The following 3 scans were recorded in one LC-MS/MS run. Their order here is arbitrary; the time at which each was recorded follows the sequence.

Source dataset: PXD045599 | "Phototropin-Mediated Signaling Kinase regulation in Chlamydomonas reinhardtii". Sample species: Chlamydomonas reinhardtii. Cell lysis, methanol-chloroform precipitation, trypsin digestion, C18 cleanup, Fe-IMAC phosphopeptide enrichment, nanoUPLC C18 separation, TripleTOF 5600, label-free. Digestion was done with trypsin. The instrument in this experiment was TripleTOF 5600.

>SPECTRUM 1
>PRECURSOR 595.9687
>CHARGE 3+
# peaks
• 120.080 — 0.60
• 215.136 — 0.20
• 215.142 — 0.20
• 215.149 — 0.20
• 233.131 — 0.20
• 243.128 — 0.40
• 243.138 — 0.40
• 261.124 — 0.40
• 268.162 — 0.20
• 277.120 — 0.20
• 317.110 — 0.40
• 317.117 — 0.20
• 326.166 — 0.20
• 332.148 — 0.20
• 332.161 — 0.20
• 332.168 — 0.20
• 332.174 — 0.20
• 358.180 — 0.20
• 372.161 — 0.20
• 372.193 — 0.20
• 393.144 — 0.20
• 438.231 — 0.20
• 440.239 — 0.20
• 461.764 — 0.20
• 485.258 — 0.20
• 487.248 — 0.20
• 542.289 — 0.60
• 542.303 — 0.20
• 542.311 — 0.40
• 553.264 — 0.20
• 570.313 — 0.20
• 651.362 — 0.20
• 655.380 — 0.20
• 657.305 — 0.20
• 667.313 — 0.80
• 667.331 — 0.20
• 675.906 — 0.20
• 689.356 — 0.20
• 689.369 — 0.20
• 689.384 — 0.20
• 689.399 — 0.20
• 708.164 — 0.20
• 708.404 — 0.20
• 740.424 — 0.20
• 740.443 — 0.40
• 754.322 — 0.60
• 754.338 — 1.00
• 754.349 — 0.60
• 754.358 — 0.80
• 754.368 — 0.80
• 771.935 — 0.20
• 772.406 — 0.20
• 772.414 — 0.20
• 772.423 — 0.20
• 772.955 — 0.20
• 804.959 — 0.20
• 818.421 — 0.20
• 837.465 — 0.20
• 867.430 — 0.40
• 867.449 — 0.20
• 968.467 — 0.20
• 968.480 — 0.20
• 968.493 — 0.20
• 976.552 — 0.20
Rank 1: M[+15.9949]IAPLFETLSNDYAGK, near certain
Peak assignments: 438.231 = y4 | 553.264 = y5 | 667.313 = y6 | 754.338 = y7 | 867.430 = y8 | 968.467 = y9 | 261.124 = b2 | 332.161 = b3 | 542.303 = b5 | 689.369 = b6 | 818.421 = b7 | 754.368 = y14-H2O++ | 233.131 = a2 | 317.110 = int(SND) | 393.144 = int(NDY) | 120.080 = immonium F
tR = 84.3 min

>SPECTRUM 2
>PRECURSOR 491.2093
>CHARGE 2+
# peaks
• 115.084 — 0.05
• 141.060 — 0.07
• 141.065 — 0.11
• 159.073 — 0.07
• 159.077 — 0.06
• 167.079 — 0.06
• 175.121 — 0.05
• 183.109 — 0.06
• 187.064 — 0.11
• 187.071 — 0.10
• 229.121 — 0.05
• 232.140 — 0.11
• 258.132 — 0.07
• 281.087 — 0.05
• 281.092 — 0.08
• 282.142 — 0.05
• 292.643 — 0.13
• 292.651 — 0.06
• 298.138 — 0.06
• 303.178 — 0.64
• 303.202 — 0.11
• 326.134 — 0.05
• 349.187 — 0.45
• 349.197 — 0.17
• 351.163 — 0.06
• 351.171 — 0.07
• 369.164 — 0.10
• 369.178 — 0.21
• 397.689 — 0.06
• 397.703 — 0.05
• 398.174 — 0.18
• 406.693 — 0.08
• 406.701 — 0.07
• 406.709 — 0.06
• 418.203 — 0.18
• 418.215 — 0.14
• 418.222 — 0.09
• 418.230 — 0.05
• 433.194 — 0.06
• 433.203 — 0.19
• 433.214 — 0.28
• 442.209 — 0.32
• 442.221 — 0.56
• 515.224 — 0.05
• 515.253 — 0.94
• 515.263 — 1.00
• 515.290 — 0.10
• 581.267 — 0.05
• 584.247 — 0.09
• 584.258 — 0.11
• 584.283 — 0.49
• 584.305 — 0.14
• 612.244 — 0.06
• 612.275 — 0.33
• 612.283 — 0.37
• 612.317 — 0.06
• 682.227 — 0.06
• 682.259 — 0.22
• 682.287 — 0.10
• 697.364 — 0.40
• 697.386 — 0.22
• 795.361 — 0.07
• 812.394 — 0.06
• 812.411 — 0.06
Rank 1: ADLS[+79.9663]PDAGR, near certain
Peak assignments: 175.121 = y1 | 232.140 = y2 | 303.178 = y3 | 418.203 = y4 | 515.253 = y5 | 258.132 = y5++ | 682.259 = y6 | 398.174 = y7++ | 187.071 = b2 | 584.283 = y6-H3PO4 | 292.643 = y6-H3PO4++ | 697.364 = y7-H3PO4 | 349.187 = y7-H3PO4++ | 812.394 = y8-H3PO4 | 406.701 = y8-H3PO4++ | 282.142 = b3-H2O | 369.178 = b4-H3PO4 | 581.267 = b6-H3PO4 | 159.077 = a2 | 442.221 = precursor-H3PO4++ | 281.092 = int(LS[+79.9663])
tR = 36.9 min

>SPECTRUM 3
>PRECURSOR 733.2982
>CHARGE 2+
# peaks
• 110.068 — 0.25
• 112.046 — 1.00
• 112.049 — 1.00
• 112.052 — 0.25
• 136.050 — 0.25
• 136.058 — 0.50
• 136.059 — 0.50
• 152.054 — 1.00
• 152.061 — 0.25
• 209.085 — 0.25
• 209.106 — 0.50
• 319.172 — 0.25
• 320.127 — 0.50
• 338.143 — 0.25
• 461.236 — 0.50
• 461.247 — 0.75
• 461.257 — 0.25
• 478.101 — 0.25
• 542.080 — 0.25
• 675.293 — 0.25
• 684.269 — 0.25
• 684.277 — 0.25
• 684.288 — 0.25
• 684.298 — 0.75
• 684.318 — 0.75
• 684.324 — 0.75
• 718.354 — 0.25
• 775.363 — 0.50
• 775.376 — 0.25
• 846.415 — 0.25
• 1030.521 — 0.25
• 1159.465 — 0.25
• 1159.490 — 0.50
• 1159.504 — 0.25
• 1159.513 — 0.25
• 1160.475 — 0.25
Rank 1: HAEDS[+79.9663]AGAADAAGSR, near certain
Peak assignments: 319.172 = y3 | 461.247 = y5 | 718.354 = y8 | 775.363 = y9 | 846.415 = y10 | 209.106 = b2 | 338.143 = b3 | 1159.504 = y13-H3PO4 | 684.298 = precursor-H3PO4++ | 110.068 = immonium H
tR = 32.6 min